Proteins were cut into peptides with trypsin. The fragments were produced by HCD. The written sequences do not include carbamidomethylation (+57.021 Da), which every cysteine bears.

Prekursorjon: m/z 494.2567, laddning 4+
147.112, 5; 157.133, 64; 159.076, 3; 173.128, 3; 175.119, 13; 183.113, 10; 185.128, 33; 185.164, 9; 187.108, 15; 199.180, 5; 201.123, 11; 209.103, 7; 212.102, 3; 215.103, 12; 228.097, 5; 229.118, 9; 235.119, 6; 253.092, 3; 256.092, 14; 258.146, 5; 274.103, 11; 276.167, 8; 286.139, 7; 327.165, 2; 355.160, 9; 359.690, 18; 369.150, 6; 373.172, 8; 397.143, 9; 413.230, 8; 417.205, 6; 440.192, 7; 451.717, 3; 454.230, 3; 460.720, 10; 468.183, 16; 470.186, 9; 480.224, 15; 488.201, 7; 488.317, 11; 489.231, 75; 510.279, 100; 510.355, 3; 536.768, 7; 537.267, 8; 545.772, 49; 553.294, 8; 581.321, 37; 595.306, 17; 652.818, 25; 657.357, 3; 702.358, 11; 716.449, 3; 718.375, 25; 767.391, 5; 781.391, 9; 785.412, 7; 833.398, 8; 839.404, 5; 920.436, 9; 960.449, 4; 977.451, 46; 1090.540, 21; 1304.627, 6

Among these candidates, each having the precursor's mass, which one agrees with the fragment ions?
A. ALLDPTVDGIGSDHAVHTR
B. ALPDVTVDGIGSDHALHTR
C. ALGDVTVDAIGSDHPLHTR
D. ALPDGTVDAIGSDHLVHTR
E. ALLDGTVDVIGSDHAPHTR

Option: E; peptide: ALLDGTVDVIGSDHAPHTR. Matched b and y ions per candidate: 6 for A, 5 for B, 5 for C, 6 for D and 22 for E.

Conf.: 0.99
Labelled peaks: 175.119 (y1); 276.167 (y2); 413.230 (y3); 510.279 (y4); 581.321 (y5); 718.375 (y6); 359.690 (y6++); 833.398 (y7); 417.205 (y7++); 920.436 (y8); 460.720 (y8++); 977.451 (y9); 489.231 (y9++); 1090.540 (y10); 545.772 (y10++); 595.306 (y11++); 1304.627 (y12); 652.818 (y12++); 702.358 (y13++); 185.128 (b2); 785.412 (b8); 781.391 (b16++); 451.717 (y8-H2O++); 480.224 (y9-H2O++); 536.768 (y10-H2O++); 537.267 (y10-NH3++); 553.294 (b6-H2O); 767.391 (b8-H2O); 157.133 (a2); 159.076 (int GT); 173.128 (int TV-CO); 183.113 (int TV-H2O); 187.108 (int VD-CO); 201.123 (int TV); 209.103 (int HA); 215.103 (int VD); 229.118 (int LD); 235.119 (int PH); 253.092 (int DH); 256.092 (int DGT-H2O); 258.146 (int GTV); 274.103 (int DGT); 286.139 (int LDG); 373.172 (int DGTV)